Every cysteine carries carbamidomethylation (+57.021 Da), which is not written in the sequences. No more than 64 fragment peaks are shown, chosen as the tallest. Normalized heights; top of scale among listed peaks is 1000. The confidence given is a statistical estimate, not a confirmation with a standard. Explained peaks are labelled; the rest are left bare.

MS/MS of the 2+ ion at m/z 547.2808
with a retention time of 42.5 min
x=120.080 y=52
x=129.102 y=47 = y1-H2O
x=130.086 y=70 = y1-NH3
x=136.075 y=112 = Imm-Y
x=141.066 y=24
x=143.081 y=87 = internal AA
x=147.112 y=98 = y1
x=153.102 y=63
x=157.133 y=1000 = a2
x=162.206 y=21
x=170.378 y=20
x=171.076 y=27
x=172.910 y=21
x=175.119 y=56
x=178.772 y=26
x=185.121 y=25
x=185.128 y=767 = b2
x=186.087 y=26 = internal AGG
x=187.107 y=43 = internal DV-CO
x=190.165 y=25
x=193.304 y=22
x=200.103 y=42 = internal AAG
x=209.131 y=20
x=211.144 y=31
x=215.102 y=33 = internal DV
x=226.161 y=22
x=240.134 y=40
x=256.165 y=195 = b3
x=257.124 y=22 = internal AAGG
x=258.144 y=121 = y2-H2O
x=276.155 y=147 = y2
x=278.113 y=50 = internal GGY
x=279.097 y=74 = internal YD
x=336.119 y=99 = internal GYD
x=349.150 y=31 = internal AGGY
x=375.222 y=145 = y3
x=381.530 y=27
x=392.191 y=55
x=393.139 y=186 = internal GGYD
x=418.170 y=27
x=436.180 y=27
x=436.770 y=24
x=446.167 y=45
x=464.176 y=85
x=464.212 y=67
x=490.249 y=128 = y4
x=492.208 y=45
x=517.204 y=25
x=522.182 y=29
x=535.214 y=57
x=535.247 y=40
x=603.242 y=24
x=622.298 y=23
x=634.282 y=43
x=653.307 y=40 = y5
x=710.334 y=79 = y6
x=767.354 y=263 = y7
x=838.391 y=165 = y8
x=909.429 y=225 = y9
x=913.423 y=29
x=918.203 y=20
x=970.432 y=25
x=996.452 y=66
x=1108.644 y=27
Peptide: ALAAGGYDVEK
Estimated confidence: 0.99
Modifications: none; Chemical formula: C48H76N12O17; Calculated mass: 1092.5451 Da; Intensity explained: 77%; Protein's organism: Homo sapiens; Measured neutral mass: 1092.547 Da; Stretches of unproven order: A1-L2

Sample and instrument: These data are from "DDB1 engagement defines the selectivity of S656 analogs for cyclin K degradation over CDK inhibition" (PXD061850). The sample analysed here came from Homo sapiens. The digestion used trypsin. The mass spectrometer used was Q Exactive HF, with HCD as the fragmentation method.